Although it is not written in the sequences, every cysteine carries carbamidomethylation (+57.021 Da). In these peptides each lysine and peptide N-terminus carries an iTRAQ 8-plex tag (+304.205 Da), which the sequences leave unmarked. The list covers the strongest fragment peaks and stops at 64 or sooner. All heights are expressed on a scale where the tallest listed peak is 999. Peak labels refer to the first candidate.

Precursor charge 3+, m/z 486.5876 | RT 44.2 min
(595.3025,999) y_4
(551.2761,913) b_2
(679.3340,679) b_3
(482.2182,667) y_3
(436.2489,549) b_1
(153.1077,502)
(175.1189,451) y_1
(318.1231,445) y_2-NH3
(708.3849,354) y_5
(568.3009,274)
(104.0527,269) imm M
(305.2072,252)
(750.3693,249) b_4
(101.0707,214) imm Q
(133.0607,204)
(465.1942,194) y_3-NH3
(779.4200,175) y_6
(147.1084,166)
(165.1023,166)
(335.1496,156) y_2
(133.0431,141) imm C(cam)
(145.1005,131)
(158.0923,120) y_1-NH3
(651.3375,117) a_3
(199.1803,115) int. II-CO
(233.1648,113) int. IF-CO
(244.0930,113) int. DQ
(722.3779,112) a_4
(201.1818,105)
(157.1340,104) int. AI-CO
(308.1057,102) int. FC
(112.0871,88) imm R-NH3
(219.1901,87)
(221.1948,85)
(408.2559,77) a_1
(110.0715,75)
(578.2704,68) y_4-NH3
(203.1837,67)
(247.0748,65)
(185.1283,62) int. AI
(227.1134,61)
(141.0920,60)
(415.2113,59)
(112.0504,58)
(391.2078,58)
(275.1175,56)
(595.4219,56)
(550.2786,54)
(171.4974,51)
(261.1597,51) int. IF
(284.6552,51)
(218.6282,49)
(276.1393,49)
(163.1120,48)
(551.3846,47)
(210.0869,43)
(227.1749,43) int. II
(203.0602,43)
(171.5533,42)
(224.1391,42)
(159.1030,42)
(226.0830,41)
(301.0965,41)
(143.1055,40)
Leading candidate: MDQAIIFCR
Est. probability: 99%
Formula: C56[13C]7H104N17[15N]O17S2
Monoisotopic mass: 1456.7473 Da
Error: -4.4 ppm
Bond coverage: 8 of 8
Neutral mass: 1456.741 Da
Stretches of unproven order: none

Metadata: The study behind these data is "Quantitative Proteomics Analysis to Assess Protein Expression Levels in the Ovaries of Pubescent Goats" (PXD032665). This sample is of Capra hircus origin. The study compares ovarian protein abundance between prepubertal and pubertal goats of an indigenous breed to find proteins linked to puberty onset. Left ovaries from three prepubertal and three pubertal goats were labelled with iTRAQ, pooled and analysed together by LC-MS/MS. Conditions of this sample: strain: Anhui white goat; material: ovary; itraq mix: prepubertal and pubertal ovaries. The peptides result from digestion with trypsin. Data were collected on Q Exactive HF.